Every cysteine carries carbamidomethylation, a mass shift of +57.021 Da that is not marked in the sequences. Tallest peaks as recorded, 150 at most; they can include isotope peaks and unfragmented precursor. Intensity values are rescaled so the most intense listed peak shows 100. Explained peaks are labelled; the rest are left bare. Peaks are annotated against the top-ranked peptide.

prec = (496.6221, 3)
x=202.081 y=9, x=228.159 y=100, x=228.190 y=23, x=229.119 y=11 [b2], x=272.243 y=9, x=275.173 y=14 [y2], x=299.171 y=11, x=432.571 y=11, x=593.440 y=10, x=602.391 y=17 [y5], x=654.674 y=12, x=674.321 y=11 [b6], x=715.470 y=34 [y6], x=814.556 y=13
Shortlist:
1) LDMSNIVLTLIQK (probable)
Modified residues: none; Monoisotopic mass: 1486.8429 Da; Error: +1.1 ppm; Matched intensity: 30%; Backbone bonds with an ion: 5 of 12; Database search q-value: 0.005; Protein's organism: Equus caballus; Observed mass: 1486.844 Da; Order taken from the database: L1-D2, M3-I6, T9-I11, Q12-K13

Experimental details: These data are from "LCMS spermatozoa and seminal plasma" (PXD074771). Species sampled: Equus caballus. Sample conditions: material: seminal plasma. Digestion was done with trypsin. Acquired on Q Exactive HF with HCD.